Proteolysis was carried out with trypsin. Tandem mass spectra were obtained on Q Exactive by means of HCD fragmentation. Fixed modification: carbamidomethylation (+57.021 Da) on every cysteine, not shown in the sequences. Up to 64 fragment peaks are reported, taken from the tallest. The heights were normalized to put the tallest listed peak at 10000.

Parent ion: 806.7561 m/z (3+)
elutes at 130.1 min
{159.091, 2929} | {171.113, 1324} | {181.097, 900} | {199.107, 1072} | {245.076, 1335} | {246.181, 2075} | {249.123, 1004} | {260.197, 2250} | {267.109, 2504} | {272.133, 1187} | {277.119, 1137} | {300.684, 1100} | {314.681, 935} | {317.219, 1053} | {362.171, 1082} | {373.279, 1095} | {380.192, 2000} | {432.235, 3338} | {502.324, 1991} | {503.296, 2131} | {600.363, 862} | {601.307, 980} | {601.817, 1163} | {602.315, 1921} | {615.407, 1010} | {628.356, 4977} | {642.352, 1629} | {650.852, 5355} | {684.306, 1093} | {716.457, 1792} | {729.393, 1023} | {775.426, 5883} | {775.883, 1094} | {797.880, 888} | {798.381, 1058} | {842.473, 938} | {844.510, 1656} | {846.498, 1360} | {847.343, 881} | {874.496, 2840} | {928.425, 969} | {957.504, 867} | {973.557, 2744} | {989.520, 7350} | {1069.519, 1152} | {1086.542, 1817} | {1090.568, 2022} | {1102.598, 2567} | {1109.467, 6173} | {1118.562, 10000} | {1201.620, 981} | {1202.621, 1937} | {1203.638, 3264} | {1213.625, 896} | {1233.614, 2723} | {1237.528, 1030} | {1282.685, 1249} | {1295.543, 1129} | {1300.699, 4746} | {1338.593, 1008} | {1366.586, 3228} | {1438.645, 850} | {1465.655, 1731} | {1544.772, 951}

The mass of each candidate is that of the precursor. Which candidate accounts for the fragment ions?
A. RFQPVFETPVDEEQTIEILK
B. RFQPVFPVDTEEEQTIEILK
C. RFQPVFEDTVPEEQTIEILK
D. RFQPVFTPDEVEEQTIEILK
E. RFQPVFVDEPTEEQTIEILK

RFQPVFVDEPTEEQTIEILK, option E.

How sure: 0.99
Peak identities: 1118.56 -> b9, 989.52 -> b8, 775.43 -> b6, 650.85 -> y11 2+, 628.36 -> b5, 1300.70 -> y11, 432.24 -> b3, 1203.64 -> y10, 874.50 -> b7, 973.56 -> y8, 1102.60 -> y9, 260.20 -> y2, 1090.57 -> a9, 502.32 -> y4, 716.46 -> y6, 844.51 -> y7, 846.50 -> a7, 245.08 -> internal DE, 171.11 -> internal PT-CO, 1282.69 -> y11-H2O, 373.28 -> y3, 362.17 -> internal FVD, 199.11 -> internal PT, 615.41 -> y5, 1544.77 -> y13, 314.68 -> b5 2+, 181.10 -> internal PT-H2O, 600.36 -> a5